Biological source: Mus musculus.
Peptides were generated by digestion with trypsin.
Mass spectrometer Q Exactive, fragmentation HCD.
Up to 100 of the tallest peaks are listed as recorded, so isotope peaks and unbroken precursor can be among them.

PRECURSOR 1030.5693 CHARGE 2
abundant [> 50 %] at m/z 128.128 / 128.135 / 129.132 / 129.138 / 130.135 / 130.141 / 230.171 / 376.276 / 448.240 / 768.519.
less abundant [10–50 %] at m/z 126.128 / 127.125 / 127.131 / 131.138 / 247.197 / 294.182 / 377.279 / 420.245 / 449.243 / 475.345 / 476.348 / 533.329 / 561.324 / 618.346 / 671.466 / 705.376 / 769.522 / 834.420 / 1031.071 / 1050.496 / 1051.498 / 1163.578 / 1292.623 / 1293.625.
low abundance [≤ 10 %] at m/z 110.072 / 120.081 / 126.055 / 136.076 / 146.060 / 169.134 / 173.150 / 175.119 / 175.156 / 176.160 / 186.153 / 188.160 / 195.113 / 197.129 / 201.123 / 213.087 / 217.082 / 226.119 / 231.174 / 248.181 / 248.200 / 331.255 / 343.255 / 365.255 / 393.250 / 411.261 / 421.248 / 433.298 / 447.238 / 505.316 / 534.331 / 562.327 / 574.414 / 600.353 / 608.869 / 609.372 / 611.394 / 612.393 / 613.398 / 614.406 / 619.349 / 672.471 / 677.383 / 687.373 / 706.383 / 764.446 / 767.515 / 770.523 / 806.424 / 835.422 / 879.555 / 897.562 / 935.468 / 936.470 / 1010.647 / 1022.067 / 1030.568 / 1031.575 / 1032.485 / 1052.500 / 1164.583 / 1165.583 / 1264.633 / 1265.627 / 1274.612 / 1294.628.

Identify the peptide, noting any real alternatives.
(+229.16)-W(+31.99)IGSETDLEPPVVK(+229.16)
Match probability: 90%

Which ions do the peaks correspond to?
376.276 is y_1, 475.345 is y_2, 574.414 is y_3, 671.466 is y_4, 768.519 is y_5, 897.562 is y_6, 1010.647 is y_7, 448.240 is b_1, 561.324 is b_2, 618.346 is b_3, 705.376 is b_4, 834.420 is b_5, 935.468 is b_6, 1050.496 is b_7, 1163.578 is b_8, 1292.623 is b_9, 879.555 is y_6-H2O, 687.373 is b_4-H2O, 1032.485 is b_7-H2O, 1274.612 is b_9-H2O, 420.245 is a_1, 533.329 is a_2, 677.383 is a_4, 806.424 is a_5, 1264.633 is a_9, 1022.067 is parent-NH3++, 1030.568 is parent++, 169.134 is int. PV-CO, 195.113 is int. PP, 197.129 is int. PV, 217.082 is int. SE, 294.182 is int. PPV, 393.250 is int. PPVV, 230.171 is whole tag, 126.128 is tag reporter, 127.125 is tag reporter, 127.131 is tag reporter, 128.128 is tag reporter, 128.135 is tag reporter, 129.132 is tag reporter, 129.138 is tag reporter, 130.135 is tag reporter, 130.141 is tag reporter, 131.138 is tag reporter, 231.174 is whole tag M+1, 377.279 is y_1 M+1, 421.248 is a_1 M+1, 449.243 is b_1 M+1, 476.348 is y_2 M+1, 534.331 is a_2 M+1, 562.327 is b_2 M+1, 619.349 is b_3 M+1, 672.471 is y_4 M+1, 706.383 is b_4 M+1, 769.522 is y_5 M+1, 770.523 is y_5 M+2, 835.422 is b_5 M+1, 936.470 is b_6 M+1, 1031.071 is parent++ M+1, 1031.575 is parent++ M+2, 1051.498 is b_7 M+1, 1052.500 is b_7 M+2, 1164.583 is b_8 M+1, 1165.583 is b_8 M+2, 1265.627 is a_9 M+1, 1293.625 is b_9 M+1, 1294.628 is b_9 M+2

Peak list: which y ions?
y1, y2, y3, y4, y5, y6 and y7.